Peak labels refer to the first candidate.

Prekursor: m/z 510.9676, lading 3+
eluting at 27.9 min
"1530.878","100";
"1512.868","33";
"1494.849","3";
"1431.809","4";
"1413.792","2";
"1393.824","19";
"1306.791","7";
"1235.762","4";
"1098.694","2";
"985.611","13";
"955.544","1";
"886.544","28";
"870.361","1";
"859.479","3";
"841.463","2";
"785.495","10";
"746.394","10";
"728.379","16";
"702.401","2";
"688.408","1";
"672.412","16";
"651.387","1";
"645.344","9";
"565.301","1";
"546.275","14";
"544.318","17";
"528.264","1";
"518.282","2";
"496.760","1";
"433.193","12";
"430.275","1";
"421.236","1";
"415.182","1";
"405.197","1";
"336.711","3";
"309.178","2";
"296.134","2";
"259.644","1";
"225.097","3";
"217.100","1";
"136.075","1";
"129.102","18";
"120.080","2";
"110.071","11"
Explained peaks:
110.071 imm H
217.100 b4++
225.097 b2+
296.134 b3+
336.711 y6++
405.197 a4+
415.182 b4-H2O+
421.236 b8-H2O++
430.275 y4+
433.193 b4+
518.282 a5+
528.264 b5-H2O+
544.318 y5+
546.275 b5+
645.344 b6+
672.412 y6+
688.408 y13-H2O++
728.379 b7-H2O+
746.394 b7+
785.495 y7+
841.463 b8-H2O+
859.479 b8+
886.544 y8+
985.611 y9+
1098.694 y10+
1235.762 y11+
1306.791 y12+
1393.824 y13+
1413.792 b13+
1530.878 parent+
Sequence: HSAHIVTLKNGRVV - 0.99
PTMs: none; Monoisotopic mass: 1529.8790 Da; Precursor mass error: +1.3 ppm; Intensity explained: 81%; Cleavages seen: 11 of 13; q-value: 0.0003; Precursor neutral mass: 1529.881 Da

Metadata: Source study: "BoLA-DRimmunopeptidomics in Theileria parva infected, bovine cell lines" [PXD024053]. The specimen is from Bos taurus. Data were acquired on peptides that had not been treated with a protease.